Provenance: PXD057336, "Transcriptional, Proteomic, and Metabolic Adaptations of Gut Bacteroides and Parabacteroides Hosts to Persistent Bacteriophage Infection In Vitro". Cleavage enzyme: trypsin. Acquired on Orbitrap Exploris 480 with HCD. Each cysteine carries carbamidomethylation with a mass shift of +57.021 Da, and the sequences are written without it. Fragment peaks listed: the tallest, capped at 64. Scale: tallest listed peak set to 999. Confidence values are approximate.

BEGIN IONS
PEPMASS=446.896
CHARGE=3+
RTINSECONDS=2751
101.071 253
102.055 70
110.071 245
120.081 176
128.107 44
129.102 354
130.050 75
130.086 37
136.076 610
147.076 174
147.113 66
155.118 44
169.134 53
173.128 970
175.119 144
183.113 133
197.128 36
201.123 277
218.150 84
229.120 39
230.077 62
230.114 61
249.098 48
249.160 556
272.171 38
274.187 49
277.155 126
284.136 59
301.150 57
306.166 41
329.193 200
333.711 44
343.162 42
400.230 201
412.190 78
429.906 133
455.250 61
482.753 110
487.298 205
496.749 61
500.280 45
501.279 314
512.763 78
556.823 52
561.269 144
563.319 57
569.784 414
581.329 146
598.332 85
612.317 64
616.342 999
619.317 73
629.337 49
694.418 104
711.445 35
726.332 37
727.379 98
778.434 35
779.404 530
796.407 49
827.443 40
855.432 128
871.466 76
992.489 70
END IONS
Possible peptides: {"TVNDLLRDQHQ": "99%"}
PTMs: none | Elemental formula: C55H91N19O20 | Calculated mass: 1337.6688 Da | Share of listed intensity explained: 32% | Bonds covered: 8 of 10 | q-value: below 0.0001 | Neutral mass: 1337.666 Da
Ions assigned:
y1 147.076
y2 284.136
y3 412.190
y6 796.407
y7 2+ 455.250
y8 2+ 512.763
y9 2+ 569.784
y10 2+ 619.317
b2 201.123
y1-NH3 130.050
y9-NH3 2+ 561.269
b2-H2O 183.113
a2 173.128
internal NDL 343.162
imm Q 101.071
imm H 110.071
Another precursor seems to contribute: EVIKEIQTAGPR, charge 3, m/z 447.59; its peaks: y1 175.119, b2 229.120, y2 272.171, y3 329.193, y4 400.230, y5 501.279, y6 629.337, y8 871.466